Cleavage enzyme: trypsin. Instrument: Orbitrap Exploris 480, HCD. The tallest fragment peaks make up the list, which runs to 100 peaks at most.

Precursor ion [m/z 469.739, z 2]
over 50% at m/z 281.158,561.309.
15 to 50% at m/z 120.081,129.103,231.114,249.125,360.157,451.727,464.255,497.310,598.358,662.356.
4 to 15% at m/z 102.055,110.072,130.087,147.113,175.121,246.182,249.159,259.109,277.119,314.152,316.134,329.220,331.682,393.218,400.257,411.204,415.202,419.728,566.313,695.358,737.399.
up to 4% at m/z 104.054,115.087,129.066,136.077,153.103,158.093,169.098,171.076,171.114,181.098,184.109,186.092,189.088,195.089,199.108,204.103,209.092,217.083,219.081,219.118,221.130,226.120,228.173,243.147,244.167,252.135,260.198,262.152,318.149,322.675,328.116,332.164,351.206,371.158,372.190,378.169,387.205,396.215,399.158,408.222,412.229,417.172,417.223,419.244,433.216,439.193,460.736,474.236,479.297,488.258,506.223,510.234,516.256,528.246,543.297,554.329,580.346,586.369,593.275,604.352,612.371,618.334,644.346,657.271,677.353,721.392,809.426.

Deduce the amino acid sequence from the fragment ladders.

Precursor (2+) at m/z 469.739: neutral mass 937.463 Da.

The y ions, taken from the C-terminus, build up from water plus a proton (19.018):
y1 147.113: +128.095 = K
y2 246.182: +99.069 = V
y3 393.218: +147.036 = M(+15.99)
y4 464.255: +71.037 = A
y5 561.309: +97.054 = P
y6 662.356: +101.047 = T
y7 809.426: +147.070 = F
From: last y ion; to: whole peptide (MH+); difference: 129.04 = E

The b series goes from the N-terminus, and its starting value is a proton (1.007):
b2 277.119: +276.112 = a gap that may be E + F (this step gives no order)
b3 378.169: +101.050 = T

Answer: the peptide is EFTPAM[Oxidation]VK, with calculated mass 937.458 Da.

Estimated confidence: 99%
Peak labels:
- 147.113: y1
- 246.182: y2
- 393.218: y3
- 464.255: y4
- 561.309: y5
- 281.158: y5^2
- 662.356: y6
- 331.682: y6^2
- 809.426: y7
- 277.119: b2
- 378.169: b3
- 129.103: y1-18
- 130.087: y1-17
- 228.173: y2-18
- 329.220: y3-64
- 400.257: y4-64
- 497.310: y5-64
- 249.159: y5-64^2
- 598.358: y6-64
- 644.346: y6-18
- 322.675: y6-18^2
- 396.215: y7-18^2
- 259.109: b2-18
- 360.157: b3-18
- 528.246: b5-18
- 102.055: a1
- 249.125: a2
- 460.736: prec-18^2
- 169.098: internal PA
- 171.114: internal TP-28
- 181.098: internal TP-18
- 199.108: internal TP
- 219.081: internal AM[Oxidation]
- 316.134: internal PAM[Oxidation]
- 318.149: internal AM[Oxidation]V
- 415.202: internal PAM[Oxidation]V
- 104.054: M immonium
- 120.081: F immonium